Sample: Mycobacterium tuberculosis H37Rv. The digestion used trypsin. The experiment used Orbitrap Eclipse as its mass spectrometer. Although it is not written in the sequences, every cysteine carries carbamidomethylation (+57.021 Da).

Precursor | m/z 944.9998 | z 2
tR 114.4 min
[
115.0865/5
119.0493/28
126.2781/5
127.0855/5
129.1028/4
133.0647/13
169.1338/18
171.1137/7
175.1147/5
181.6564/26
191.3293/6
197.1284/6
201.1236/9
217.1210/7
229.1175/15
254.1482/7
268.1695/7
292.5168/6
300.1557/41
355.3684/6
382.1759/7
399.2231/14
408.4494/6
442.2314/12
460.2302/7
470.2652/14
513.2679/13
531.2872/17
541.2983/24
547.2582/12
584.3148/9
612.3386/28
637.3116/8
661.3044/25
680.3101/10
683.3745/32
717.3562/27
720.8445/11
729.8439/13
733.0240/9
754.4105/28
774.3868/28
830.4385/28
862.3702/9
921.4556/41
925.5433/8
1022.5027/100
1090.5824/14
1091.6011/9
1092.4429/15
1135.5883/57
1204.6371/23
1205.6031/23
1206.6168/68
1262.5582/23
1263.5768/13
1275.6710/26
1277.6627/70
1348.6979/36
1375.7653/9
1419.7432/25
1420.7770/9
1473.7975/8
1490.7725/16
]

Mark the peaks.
[(171.11, "internal AV"), (201.12, "a2"), (229.12, "b2"), (300.16, "b3"), (399.22, "b4"), (460.23, "y5"), (470.27, "b5"), (541.30, "b6"), (547.26, "y6"), (612.34, "b7"), (661.30, "y7"), (683.37, "b8"), (754.41, "b9"), (774.39, "y8"), (921.46, "y9"), (1022.50, "y10"), (1135.59, "y11"), (1206.62, "y12"), (1277.66, "y13"), (1348.70, "y14"), (1419.74, "y15"), (1490.77, "y16")]

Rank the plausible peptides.
DLAVAAAAAITFLNSGGGNR - 0.99
Apparently also in the isolation window: QGREEFDTELGPVVANFLLADEINR [z=3] - y4 531.29, y6 717.36, y7 830.44, b7 862.37, y10 1204.64, y11 1275.67